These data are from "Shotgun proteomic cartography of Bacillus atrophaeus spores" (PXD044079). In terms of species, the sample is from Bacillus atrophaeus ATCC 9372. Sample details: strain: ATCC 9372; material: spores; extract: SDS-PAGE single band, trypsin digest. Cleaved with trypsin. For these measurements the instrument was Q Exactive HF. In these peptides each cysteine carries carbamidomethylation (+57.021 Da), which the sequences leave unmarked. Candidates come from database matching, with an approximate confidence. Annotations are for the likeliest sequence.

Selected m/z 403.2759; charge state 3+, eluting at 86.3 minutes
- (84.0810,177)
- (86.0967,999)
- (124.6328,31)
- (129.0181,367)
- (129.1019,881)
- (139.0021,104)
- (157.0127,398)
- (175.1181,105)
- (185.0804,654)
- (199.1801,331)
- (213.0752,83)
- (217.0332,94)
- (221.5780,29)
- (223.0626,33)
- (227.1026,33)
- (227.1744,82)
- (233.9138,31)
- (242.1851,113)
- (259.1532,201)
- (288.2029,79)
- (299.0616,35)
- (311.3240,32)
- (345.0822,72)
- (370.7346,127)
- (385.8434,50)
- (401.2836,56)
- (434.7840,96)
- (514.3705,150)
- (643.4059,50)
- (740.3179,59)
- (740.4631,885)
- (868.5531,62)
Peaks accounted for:
* 84.0810 = imm K-NH3
* 86.0967 = imm L/I
* 175.1181 = y1
* 199.1801 = a2
* 227.1026 = int(PE)
* 227.1744 = b2
* 242.1851 = int(LK)
* 288.2029 = y2
* 370.7346 = y6++
* 401.2836 = y3
* 434.7840 = y7++
* 514.3705 = y4
* 643.4059 = y5
* 740.4631 = y6
* 868.5531 = y7
Peptide: IILKPELIIR
Match confidence: confident, 99%
Alternative assignments: -
Modifications: none | Formula: C58H106N14O13 | Matched intensity: 51% | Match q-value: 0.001 | Protein: Transcriptional regulator (BATR1942_01505, A0ABM5LTS6) | Residues: 325-334 | Organism: Bacillus atrophaeus